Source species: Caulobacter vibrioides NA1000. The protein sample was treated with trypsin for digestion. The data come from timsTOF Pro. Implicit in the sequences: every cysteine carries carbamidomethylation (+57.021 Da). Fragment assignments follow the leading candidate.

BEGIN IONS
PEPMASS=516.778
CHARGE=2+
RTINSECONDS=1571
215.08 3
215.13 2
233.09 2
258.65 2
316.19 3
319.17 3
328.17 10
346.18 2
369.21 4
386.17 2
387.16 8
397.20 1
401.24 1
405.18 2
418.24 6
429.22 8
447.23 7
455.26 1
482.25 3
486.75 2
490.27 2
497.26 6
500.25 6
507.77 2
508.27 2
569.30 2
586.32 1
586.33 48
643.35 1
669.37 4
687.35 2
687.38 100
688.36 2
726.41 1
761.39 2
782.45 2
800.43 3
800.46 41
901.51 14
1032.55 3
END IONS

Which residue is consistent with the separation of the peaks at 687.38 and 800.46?
The residue matching the gap of 113.08 is leucine or isoleucine (L/I), residue mass 113.08.

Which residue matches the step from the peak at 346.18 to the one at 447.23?
Observed difference: 101.05. Matching residue: threonine (T). Residue mass: 101.05.

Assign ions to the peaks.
[(319.17, "y3 +SGR"), (418.24, "y4 +V"), (586.33, "y6 +AP"), (687.38, "y7 +T"), (800.46, "y8 +I"), (901.51, "y9 +T"), (233.09, "b2 +MT"), (346.18, "b3 +I"), (447.23, "b4 +T"), (569.30, "y6-NH3"), (669.37, "y7-H2O"), (782.45, "y8-H2O"), (215.08, "b2-H2O"), (328.17, "b3-H2O"), (429.22, "b4-H2O"), (500.25, "b5-H2O"), (507.77, "prec-H2O++"), (508.27, "prec-NH3++"), (1032.55, "prec"), (316.19, "int(TIT)"), (369.21, "int(TAPV)")]

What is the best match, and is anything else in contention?
1) MTITAPVSGR: 0.99

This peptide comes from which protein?
RND family efflux transporter, MFP subunit (CCNA_03300, A0A0H3CC02), residues 180 to 189.